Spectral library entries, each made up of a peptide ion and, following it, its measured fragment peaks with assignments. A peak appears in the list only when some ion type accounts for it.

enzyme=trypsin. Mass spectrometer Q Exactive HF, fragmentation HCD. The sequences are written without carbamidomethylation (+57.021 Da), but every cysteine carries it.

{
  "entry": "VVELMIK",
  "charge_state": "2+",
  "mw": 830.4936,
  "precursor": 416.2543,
  "mz": [102.0559,104.0534,129.1025,130.0865,147.1128,171.1493,199.1442,201.1236,215.1394,217.1368,225.1240,229.1186,242.1866,243.1340,245.1321,260.1967,328.1860,342.2025,356.1635,358.2166,374.1743,391.2376,473.2443,487.2599,504.3231,615.3527,633.3647,732.4321],
  "intensity": [2,10,15,11,23,100,23,8,10,9,3,12,4,30,8,29,2,16,7,1,21,12,5,2,13,8,43,24],
  "ion": ["immonium E","immonium M","y1-H2O","y1-NH3","y1","a2","b2","internal VE-CO","internal EL-CO","internal LM-CO","internal EL-H2O","internal VE","y2-H2O","internal EL","internal LM","y2","b3","internal VEL","internal ELM-H2O","internal LMI","internal ELM","y3","internal VELM","internal ELMI","y4","y5-H2O","y5","y6"]
}
Confidence: high